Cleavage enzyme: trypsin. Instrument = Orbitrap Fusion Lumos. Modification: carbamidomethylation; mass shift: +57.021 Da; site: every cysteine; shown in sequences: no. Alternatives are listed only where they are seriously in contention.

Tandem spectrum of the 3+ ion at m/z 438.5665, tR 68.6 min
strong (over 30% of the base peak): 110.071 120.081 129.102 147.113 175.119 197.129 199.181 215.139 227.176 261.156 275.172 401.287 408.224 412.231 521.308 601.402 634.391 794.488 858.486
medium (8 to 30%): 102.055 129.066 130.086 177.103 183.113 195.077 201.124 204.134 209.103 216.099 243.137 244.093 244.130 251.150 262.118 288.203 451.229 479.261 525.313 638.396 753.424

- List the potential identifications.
  INEGFDLLHAGK
Match probability: 98%

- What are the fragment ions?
  imm(E) (102.055), imm(H) (110.071), imm(F) (120.081), y1-H2O+ (129.102), y1-NH3+ (130.086), y1+ (147.113), y2+ (204.134), y3+ (275.172), y4+ (412.231), y9++ (479.261), y5+ (525.313), y6+ (638.396), y7+ (753.424)

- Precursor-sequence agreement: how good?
  Error +0.1 ppm vs. calculated m/z 438.5665.

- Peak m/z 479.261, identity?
  Identity of m/z 479.261: y9++ - the last 9 residues (GFDLLHAGK), charge 2+.